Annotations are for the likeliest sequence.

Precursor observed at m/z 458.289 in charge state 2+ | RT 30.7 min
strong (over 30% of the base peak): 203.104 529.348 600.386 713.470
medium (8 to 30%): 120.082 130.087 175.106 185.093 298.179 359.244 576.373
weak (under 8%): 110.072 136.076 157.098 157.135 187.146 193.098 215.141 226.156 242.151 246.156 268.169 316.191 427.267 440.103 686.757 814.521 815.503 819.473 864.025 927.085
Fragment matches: y(2) at 246.156, y(3) at 359.244, y(5) at 529.348, y(6) at 600.386, y(7) at 713.470, y(8) at 814.521, b(2) at 203.104, b(3) at 316.191, b(2)-H2O at 185.093, b(3)-H2O at 298.179, a(2) at 175.106, internal-TL-CO at 187.146, internal-TL at 215.141, internal-LAG at 242.151
Matches:
1. TTLAGLLAR (99%)
Chemical formula: C40H74N12O12
Calculated monoisotopic mass: 914.5549 Da
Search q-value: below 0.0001
Order not shown by the fragments: G5-L6, A8-R9

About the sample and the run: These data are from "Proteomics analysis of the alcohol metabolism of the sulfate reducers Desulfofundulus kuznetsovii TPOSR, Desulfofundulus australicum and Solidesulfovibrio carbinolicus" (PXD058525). The sample: material: cells; genotype: wild type; treatment: electron donor: methanol; dose: 20 mM; medium: sulfate basal medium with cobalt and vitamin B12; time: mid-exponential phase. The digest was prepared with trypsin. Instrument: Orbitrap Exploris 480; fragmentation: HCD.